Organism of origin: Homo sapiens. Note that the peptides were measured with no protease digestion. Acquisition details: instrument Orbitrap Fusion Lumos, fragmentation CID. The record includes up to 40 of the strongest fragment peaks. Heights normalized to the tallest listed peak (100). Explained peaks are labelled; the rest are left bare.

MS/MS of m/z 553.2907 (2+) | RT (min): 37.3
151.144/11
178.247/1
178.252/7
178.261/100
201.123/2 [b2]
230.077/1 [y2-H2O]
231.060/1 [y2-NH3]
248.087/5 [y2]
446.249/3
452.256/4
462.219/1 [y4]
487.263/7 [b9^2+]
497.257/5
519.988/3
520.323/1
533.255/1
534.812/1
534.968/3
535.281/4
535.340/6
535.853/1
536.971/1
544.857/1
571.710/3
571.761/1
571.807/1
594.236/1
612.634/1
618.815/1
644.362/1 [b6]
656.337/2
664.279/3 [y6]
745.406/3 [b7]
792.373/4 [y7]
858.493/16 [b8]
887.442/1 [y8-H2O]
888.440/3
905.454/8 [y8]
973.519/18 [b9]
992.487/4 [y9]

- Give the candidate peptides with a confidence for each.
  ISLKDSTLDN
Reliability: firm, 99%

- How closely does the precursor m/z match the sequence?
  Referenced to the computed m/z of 553.2904, the error is +0.5 ppm.

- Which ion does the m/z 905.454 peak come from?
  The peak at m/z 905.454 is y8: the last 8 residues (LKDSTLDN), charge 1+.

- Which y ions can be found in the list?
  y2, y4, y6, y7, y8 and y9.

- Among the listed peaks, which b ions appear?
  b2, b6, b7, b8 and b9.